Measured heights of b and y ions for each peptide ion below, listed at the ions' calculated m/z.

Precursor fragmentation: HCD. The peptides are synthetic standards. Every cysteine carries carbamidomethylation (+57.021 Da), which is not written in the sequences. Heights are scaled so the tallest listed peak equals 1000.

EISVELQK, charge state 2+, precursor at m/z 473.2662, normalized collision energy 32
(703.3985, 1000) y6+
(517.2980, 725) y4+
(147.1128, 724) y1+
(388.2554, 351) y3+
(616.3665, 286) y5+
(243.1339, 230) b2+
(275.1714, 207) y2+

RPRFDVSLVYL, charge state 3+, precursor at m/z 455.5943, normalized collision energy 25
(535.8089, 1000) b9++
(617.3406, 520) b10++
(486.2747, 303) b8++
(132.1019, 191) y1+
(295.1652, 168) y2+
(429.7327, 40) b7++
(336.6824, 34) b5++
(1070.6106, 21) b9+
(971.5421, 20) b8+

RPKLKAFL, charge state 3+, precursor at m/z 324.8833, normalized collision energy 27
(421.2740, 1000) b7++
(132.1019, 563) y1+
(254.1611, 516) b2+
(347.7398, 280) b6++
(382.2561, 265) b3+
(478.3024, 199) y4+
(312.2212, 191) b5++
(623.4351, 169) b5+
(694.4722, 144) b6+
(591.3865, 88) y5+
(495.3402, 86) b4+
(279.1703, 81) y2+
(248.1737, 67) b4++
(360.2444, 27) y6++
(296.1969, 26) y5++
(719.4814, 15) y6+
(408.7707, 10) y7++
(127.5842, 9) b2++
(350.2074, 8) y3+
(816.5342, 4) y7+

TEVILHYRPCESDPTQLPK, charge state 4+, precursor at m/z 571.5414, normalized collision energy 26
(685.0227, 1000) y17+++
(231.0975, 418) b2+
(342.2080, 399) y6++
(800.8749, 362) b13++
(728.0369, 298) y18+++
(683.4086, 293) y6+
(244.1656, 247) y2+
(534.2523, 208) b13+++
(485.3082, 147) y4+
(651.9999, 115) y16+++
(586.3559, 83) y5+
(614.3052, 80) y15+++
(576.6105, 69) y14+++
(795.8827, 69) y13++
(330.1660, 61) b3+
(357.2496, 60) y3+
(920.9542, 52) y15++
(147.1128, 51) y1+
(864.4121, 50) y14++
(636.3005, 45) y11++
(743.3614, 40) b12++
(714.3510, 36) y12++
(849.4012, 34) b14++
(600.2858, 34) b15+++
(495.9100, 33) b12+++
(963.9543, 33) b16++
(798.4356, 31) y7+
(443.2500, 31) b4+
(699.8453, 31) b11++
(466.8993, 23) b11+++
(680.6667, 22) b17+++
(899.9250, 21) b15++
(885.4677, 17) y8+
(243.1577, 15) y4++
(347.2001, 15) b6++
(693.3930, 15) b6+
(399.7214, 13) y7++

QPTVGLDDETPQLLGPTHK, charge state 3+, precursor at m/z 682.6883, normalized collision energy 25
(810.9150, 1000) y15++
(495.7902, 393) y9++
(539.2936, 333) y5+
(860.4492, 269) y16++
(990.5731, 193) y9+
(652.3777, 178) y6+
(426.2347, 168) b4+
(725.8622, 129) y13++
(910.9731, 125) y17++
(226.1186, 124) b2+
(782.4043, 98) y14++
(482.2722, 84) y4+
(668.3488, 82) y12++
(327.1663, 74) b3+
(765.4617, 72) y7+
(147.1128, 61) y1+
(959.4995, 54) y18++
(1056.4844, 53) b10+
(546.3140, 41) y10++
(483.2562, 38) b5+
(596.3402, 38) b6+
(610.8353, 31) y11++
(955.4367, 30) b9+
(1091.6207, 28) y10+
(284.1717, 24) y2+
(1281.5957, 23) b12+
(383.2345, 20) y7++
(1153.5371, 20) b11+
(326.6925, 18) y6++
(711.3672, 15) b7+
(1394.6798, 14) b13+
(270.1505, 11) y5++

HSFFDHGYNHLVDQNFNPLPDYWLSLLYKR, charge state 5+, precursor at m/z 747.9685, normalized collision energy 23
(832.4639, 1000) y13++
(727.3956, 863) y11++
(691.6381, 725) b17+++
(604.6010, 720) b15+++
(653.6238, 353) b16+++
(555.3117, 319) y13+++
(889.4854, 306) y14++
(906.3979, 291) b15++
(1036.9535, 137) b17++
(566.5867, 133) b14+++
(593.3260, 116) y14+++
(979.9321, 94) b16++
(849.3764, 71) b14++
(783.9376, 63) y12++
(723.9890, 61) b18+++
(523.9005, 60) b13+++
(785.3471, 57) b13++
(621.7574, 56) b10++
(678.2994, 56) b11++
(963.0197, 51) y15++
(485.2661, 42) y11+++
(452.5354, 38) b11+++
(1453.7838, 35) y11+
(642.3488, 33) y15+++
(386.1641, 31) b6++
(779.4774, 31) y6+
(634.2620, 29) b5+
(485.5582, 29) b12+++
(225.0982, 27) b2+
(466.2773, 26) y3+
(621.3557, 24) y9++
(175.1190, 22) y1+
(579.3613, 22) y4+
(1020.0411, 18) y16++
(390.2423, 15) y6++
(414.6748, 12) b7++
(303.2139, 11) y2+
(372.1666, 10) b3+
(414.8407, 9) b10+++
(446.7844, 9) y7++
(1078.6407, 8) y8+
(761.6837, 8) b19+++
(1141.5839, 8) y18++
(553.2280, 7) b9++
(723.0493, 6) y17+++
(290.1843, 6) y4++
(496.2065, 6) b8++
(519.2350, 6) b4+
(539.8240, 6) y8++
(1084.0704, 5) y17++
(522.9608, 5) y12+++
(989.1714, 4) y24+++
(346.7263, 4) y5++

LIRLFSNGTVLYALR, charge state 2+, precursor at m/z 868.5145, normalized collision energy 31
(175.1190, 1000) y1+
(1353.7526, 651) y12+
(1093.6000, 560) y10+
(383.2765, 545) b3+
(1240.6685, 486) y11+
(1561.9100, 391) b14+
(1214.7256, 368) b11+
(1101.6415, 324) b10+
(892.5251, 280) y8+
(1448.8260, 263) b13+
(755.4304, 220) y13++
(1006.5680, 202) y9+
(551.3244, 194) b10++
(1377.7889, 190) b12+
(1002.5731, 166) b9+
(227.1754, 165) b2+
(359.2401, 154) y3+
(844.5040, 150) b7+
(635.3875, 140) y5+
(501.7902, 137) b9++
(689.3981, 100) b12++
(607.8664, 99) b11++
(522.3035, 94) y4+
(643.4290, 92) b5+
(288.2030, 67) y2+
(496.3606, 66) b4+